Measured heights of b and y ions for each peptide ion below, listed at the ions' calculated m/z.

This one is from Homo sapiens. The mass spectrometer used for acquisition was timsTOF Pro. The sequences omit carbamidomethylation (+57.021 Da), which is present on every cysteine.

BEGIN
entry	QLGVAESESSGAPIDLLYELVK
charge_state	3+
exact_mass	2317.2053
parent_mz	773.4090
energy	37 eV
|ProductMz|rel. int.|ion|
|:---|:---|:---|
|299.17|999|b3|
|359.27|669|y3|
|488.31|438|y4|
|598.32|446|b6|
|601.86|930|y10++|
|651.37|653|y5|
|685.35|415|b7|
|764.46|799|y6|
|814.39|446|b8|
|877.54|392|y7|
|901.43|192|b9|
|992.57|684|y8|
|1045.48|453|b11|
|1202.70|330|y10|
|1330.76|85|y12|
|1441.68|277|b15|
END

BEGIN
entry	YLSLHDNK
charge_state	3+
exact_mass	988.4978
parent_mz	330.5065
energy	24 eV
|ProductMz|rel. int.|ion|
|:---|:---|:---|
|261.16|999|y2|
|277.15|658|b2|
|376.18|565|y3|
|513.24|248|y4|
|713.36|434|y6|
END

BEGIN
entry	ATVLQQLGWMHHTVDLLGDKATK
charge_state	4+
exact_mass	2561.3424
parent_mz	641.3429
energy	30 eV
|ProductMz|rel. int.|ion|
|:---|:---|:---|
|248.16|512|y2|
|272.16|398|b3|
|319.20|715|y3|
|423.26|519|y8++|
|447.29|474|y4|
|513.30|228|b5|
|562.32|379|y5|
|619.34|651|y6|
|633.33|569|b11++|
|649.36|512|y12++|
|717.89|259|y13++|
|732.43|133|y7|
|783.41|221|y14++|
|811.47|335|b8|
|845.51|392|y8|
|904.96|999|y16++|
|960.54|316|y9|
|961.50|455|y17++|
|1025.53|392|y18++|
|1059.60|259|y10|
|1089.56|506|y19++|
|1160.65|360|y11|
|1297.71|348|y12|
END

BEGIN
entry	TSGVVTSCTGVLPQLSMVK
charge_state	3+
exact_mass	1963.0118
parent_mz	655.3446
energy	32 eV
|ProductMz|rel. int.|ion|
|:---|:---|:---|
|246.18|351|y2|
|345.18|333|b4|
|377.22|322|y3|
|401.73|812|y7++|
|444.25|483|b5|
|458.27|388|y8++|
|464.25|388|y4|
|545.29|626|b6|
|577.34|318|y5|
|632.33|278|b7|
|705.40|267|y6|
|792.36|117|b8|
|802.45|999|y7|
|893.40|190|b9|
|915.53|318|y8|
|950.42|157|b10|
|1014.60|190|y9|
|1049.49|249|b11|
|1071.62|249|y10|
|1162.58|311|b12|
|1172.67|150|y11|
|1332.70|135|y12|
END

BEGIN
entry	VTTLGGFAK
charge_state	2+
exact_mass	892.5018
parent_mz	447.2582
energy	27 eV
|ProductMz|rel. int.|ion|
|:---|:---|:---|
|218.15|712|y2|
|365.22|313|y3|
|422.24|313|y4|
|479.26|738|y5|
|592.35|895|y6|
|693.39|725|y7|
|747.40|424|b8|
|794.44|999|y8|
END

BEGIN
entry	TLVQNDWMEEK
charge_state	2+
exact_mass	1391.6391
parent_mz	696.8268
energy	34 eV
|ProductMz|rel. int.|ion|
|:---|:---|:---|
|276.16|526|y2|
|314.21|701|b3|
|405.20|999|y3|
|442.27|754|b4|
|536.24|727|y4|
|556.31|614|b5|
|671.34|552|b6|
|837.34|438|y6|
|857.42|815|b7|
|951.39|683|y7|
|1079.45|482|y8|
|1178.51|228|y9|
END

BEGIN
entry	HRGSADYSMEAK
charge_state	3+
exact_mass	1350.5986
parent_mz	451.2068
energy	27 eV
|ProductMz|rel. int.|ion|
|:---|:---|:---|
|294.17|999|b2|
|312.65|940|b6++|
|394.18|680|b7++|
|437.69|722|b8++|
|478.23|705|y4|
|509.26|487|b5|
|565.27|588|y5|
|624.28|781|b6|
|787.35|235|b7|
|843.36|865|y7|
|874.38|562|b8|
END

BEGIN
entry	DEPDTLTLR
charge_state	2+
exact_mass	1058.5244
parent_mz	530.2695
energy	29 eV
|ProductMz|rel. int.|ion|
|:---|:---|:---|
|288.20|231|y2|
|389.25|515|y3|
|502.33|301|y4|
|603.38|999|y5|
|718.41|741|y6|
|815.46|654|y7|
END

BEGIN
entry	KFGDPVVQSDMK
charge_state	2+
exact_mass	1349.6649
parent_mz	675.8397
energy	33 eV
|ProductMz|rel. int.|ion|
|:---|:---|:---|
|276.17|734|b2|
|278.15|805|y2|
|448.22|938|b4|
|480.21|968|y4|
|608.27|418|y5|
|644.34|489|b6|
|707.34|999|y6|
|743.41|479|b7|
|806.41|581|y7|
|903.46|846|y8|
|1073.53|367|b10|
|1075.51|133|y10|
|1222.58|612|y11|
END

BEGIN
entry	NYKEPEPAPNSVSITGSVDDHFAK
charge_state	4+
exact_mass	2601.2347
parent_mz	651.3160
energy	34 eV
|ProductMz|rel. int.|ion|
|:---|:---|:---|
|316.66|921|b5++|
|365.22|625|y3|
|488.23|643|y9++|
|502.28|851|y4|
|535.25|747|b4|
|538.75|999|y10++|
|617.30|686|y5|
|632.30|591|b5|
|731.86|591|y14++|
|732.33|78|y6|
|761.35|356|b6|
|831.40|400|y7|
|837.41|739|y16++|
|929.44|530|b8|
|975.45|695|y9|
|1076.50|382|y10|
|1189.58|243|y11|
END

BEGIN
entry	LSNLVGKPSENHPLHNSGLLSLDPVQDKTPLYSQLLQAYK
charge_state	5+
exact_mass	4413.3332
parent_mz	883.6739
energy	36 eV
|ProductMz|rel. int.|ion|
|:---|:---|:---|
|428.25|357|b4|
|509.27|707|y4|
|527.32|479|b5|
|622.36|195|y5|
|638.84|211|b12++|
|712.44|171|b7|
|735.44|463|y6|
|834.45|503|y14++|
|869.46|999|b16++|
|898.48|195|y15++|
|912.97|577|b17++|
|941.48|812|b18++|
|950.53|349|y8|
|996.54|536|y17++|
|998.02|544|b19++|
|1054.57|804|b20++|
|1113.59|219|y9|
|1154.12|284|y20++|
END

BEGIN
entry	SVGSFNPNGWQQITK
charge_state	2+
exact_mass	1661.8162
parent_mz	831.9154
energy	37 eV
|ProductMz|rel. int.|ion|
|:---|:---|:---|
|331.16|370|b4|
|361.24|562|y3|
|489.30|281|y4|
|592.27|999|b6|
|617.36|562|y5|
|803.44|577|y6|
|860.46|422|y7|
|974.51|385|y8|
|1071.56|67|y9|
|1185.60|185|y10|
|1415.67|237|b13|
|1476.72|178|y13|
END

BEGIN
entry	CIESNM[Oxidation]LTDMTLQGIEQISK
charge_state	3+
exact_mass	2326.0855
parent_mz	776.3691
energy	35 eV
|ProductMz|rel. int.|ion|
|:---|:---|:---|
|274.12|873|b2|
|475.29|596|y4|
|490.20|537|b4|
|558.82|999|y10++|
|604.24|487|b5|
|604.33|529|y5|
|717.41|562|y6|
|751.27|495|b6|
|774.44|638|y7|
|864.36|319|b7|
|902.49|176|y8|
|965.41|596|b8|
|1080.43|479|b9|
|1116.63|327|y10|
|1312.52|76|b11|
END

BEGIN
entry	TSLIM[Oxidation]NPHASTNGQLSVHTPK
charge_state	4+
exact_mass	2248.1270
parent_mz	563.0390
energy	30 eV
|ProductMz|rel. int.|ion|
|:---|:---|:---|
|334.69|716|y6++|
|345.21|575|y3|
|391.23|916|y7++|
|415.26|649|b4|
|455.73|749|b8++|
|482.27|83|y4|
|534.76|907|b10++|
|562.29|999|b5|
|581.34|391|y5|
|668.37|949|y6|
|781.46|999|y7|
|787.41|450|y15++|
|909.52|225|y8|
|910.45|958|b8|
|917.95|483|y17++|
END